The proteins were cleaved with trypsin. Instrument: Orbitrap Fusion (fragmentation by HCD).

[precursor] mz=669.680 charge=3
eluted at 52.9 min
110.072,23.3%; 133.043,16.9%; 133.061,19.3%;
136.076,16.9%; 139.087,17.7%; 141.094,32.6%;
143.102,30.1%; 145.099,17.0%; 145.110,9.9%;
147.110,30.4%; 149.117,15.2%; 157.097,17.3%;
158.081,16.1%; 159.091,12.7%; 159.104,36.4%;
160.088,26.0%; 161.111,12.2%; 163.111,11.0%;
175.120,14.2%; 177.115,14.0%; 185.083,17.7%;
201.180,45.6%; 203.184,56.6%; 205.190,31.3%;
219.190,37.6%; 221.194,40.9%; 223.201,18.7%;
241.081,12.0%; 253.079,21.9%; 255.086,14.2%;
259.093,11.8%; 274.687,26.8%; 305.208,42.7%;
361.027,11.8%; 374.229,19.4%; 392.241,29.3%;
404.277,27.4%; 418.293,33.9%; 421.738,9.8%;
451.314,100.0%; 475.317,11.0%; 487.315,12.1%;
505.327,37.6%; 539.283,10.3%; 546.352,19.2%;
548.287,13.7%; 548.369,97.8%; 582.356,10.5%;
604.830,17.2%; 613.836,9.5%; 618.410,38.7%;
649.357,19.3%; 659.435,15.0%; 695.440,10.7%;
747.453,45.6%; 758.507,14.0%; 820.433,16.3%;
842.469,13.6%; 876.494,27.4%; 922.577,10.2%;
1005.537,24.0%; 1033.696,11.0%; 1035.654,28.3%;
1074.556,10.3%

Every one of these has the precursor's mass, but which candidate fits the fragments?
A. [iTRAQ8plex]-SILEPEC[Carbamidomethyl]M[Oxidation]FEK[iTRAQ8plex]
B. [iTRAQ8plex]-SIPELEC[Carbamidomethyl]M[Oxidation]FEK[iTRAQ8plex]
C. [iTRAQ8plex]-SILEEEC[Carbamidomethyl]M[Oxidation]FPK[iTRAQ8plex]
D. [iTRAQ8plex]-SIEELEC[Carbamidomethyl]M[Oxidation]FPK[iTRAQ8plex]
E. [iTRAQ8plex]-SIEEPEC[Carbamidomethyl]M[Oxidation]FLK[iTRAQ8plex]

It's C: [iTRAQ8plex]-SILEEEC[Carbamidomethyl]M[Oxidation]FPK[iTRAQ8plex].

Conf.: 99%
Assigned peaks: 451.31 (y1), 548.37 (y2), 274.69 (y2++), 695.44 (y3), 842.47 (y4), 421.74 (y4++), 392.24 (b1), 505.33 (b2), 618.41 (b3), 747.45 (b4), 876.49 (b5), 1005.54 (b6), 487.32 (b2-H2O), 133.04 (immonium C(cam))